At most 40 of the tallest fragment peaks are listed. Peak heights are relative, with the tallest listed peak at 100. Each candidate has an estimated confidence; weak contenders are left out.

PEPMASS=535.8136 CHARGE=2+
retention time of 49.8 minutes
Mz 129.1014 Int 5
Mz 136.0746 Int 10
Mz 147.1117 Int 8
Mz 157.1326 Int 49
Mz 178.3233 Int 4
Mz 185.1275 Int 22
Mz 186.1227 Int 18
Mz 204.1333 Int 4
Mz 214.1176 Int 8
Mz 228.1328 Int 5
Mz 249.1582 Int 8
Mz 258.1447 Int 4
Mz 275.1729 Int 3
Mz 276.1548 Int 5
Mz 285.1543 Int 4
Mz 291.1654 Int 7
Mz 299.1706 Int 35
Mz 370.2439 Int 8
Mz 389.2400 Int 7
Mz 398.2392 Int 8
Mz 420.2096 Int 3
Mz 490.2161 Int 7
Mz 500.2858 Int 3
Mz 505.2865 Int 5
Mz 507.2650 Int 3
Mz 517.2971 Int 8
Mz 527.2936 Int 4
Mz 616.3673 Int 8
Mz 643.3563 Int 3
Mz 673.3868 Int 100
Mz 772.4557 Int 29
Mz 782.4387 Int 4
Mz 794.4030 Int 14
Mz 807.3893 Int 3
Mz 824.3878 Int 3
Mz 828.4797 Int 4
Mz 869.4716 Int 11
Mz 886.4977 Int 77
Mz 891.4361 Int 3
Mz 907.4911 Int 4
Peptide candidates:
* ALNVGVQLEK | high, 99%
Modified residues: none
Elemental formula: C47H83N13O15
Theoretical neutral mass: 1069.6132 Da
Mass error: -0.5 ppm
Intensity explained: 81%
Observed mass: 1069.613 Da
Termini: one end was not made by the enzyme
Peak annotations: 129.1014 (y1-H2O); 147.1117 (y1); 157.1326 (a2); 185.1275 (b2); 186.1227 (int(NV-CO)); 214.1176 (int(NV)); 228.1328 (int(LN)); 258.1447 (y2-H2O); 276.1548 (y2); 285.1543 (int(GVQ)); 299.1706 (b3); 370.2439 (a4); 389.2400 (y3); 398.2392 (b4); 517.2971 (y4); 616.3673 (y5); 673.3868 (y6); 772.4557 (y7); 869.4716 (y8-NH3); 886.4977 (y8); 907.4911 (b9-NH3)

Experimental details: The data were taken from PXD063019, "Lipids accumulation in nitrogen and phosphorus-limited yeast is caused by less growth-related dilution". The study's record names Yarrowia lipolytica and Rhodotorula toruloides. Digestion of the proteins employed trypsin. Fragmentation type: HCD.